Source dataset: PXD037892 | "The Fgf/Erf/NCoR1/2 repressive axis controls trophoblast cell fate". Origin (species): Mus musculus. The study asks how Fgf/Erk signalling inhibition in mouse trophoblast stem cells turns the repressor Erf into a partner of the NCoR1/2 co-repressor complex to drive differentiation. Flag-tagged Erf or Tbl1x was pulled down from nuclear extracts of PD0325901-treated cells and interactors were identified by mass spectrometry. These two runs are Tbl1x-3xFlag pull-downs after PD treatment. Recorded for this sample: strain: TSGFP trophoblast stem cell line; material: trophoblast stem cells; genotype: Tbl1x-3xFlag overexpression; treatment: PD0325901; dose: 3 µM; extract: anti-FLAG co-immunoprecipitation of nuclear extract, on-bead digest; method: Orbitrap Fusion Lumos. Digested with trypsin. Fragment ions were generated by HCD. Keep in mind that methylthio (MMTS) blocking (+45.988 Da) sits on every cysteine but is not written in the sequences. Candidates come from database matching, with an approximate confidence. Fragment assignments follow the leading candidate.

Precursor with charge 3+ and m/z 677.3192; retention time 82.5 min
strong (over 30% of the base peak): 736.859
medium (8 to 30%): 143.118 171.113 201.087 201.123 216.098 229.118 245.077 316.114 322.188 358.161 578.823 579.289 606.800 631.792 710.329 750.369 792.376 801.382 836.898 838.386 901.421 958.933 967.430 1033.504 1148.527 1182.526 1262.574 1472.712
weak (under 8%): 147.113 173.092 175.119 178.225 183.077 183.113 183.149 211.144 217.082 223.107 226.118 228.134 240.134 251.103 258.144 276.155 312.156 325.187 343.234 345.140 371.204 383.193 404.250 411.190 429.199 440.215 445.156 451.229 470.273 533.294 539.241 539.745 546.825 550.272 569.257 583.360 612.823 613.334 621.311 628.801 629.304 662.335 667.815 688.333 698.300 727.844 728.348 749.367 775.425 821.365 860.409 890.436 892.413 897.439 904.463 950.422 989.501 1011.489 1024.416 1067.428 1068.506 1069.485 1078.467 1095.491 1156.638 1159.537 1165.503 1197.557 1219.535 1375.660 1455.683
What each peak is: 147.113 -> y1, 173.092 -> EA-CO internal, 183.077 -> EA-H2O internal, 183.149 -> PL-CO internal, 201.087 -> EA internal, 201.123 -> a2, 211.144 -> PL internal, 217.082 -> DE-CO internal, 228.134 -> LN internal, 229.118 -> b2, 245.077 -> DE internal, 258.144 -> y2-H2O, 276.155 -> y2, 316.114 -> DEA internal, 325.187 -> PLN internal, 358.161 -> b3, 404.250 -> y3, 411.190 -> b4-H2O, 429.199 -> b4, 440.215 -> PLND internal, 445.156 -> DEAE internal, 533.294 -> y4, 569.257 -> PLNDE internal, 631.792 -> y10 2+, 662.335 -> y5, 688.333 -> y11 2+, 698.300 -> PLNDEE internal, 728.348 -> y12-NH3 2+, 736.859 -> y12 2+, 750.369 -> b7-H2O, 775.425 -> y6, 792.376 -> y13-H2O 2+, 801.382 -> y13 2+, 836.898 -> y14 2+, 892.413 -> y15-H2O 2+, 901.421 -> y15 2+, 904.463 -> y7, 950.422 -> y16-NH3 2+, 958.933 -> y16 2+, 1033.504 -> y8, 1148.527 -> y9, 1262.574 -> y10, 1375.660 -> y11, 1455.683 -> y12-NH3, 1472.712 -> y12
Leading candidate: IDEAEPLNDEELEEKEK 0.99
Intensity explained: 59%; Source protein: SWI/SNF-related matrix-associated actin-dependent regulator of chromatin subfamily A member 5 (Smarca5, Q91ZW3); Location: 819-835; Organism: Mus musculus; Measured neutral mass: 2028.936 Da; Residues whose order the peaks leave open: none
Probable co-eluting peptide: GISQEQMQEFR [z=2] - 171.113 -> b2, 175.119 -> y1, 322.188 -> y2, 451.229 -> y3, 579.289 -> y4, 710.329 -> y5, 838.386 -> y6, 967.430 -> y7, 1095.491 -> y8, 1182.526 -> y9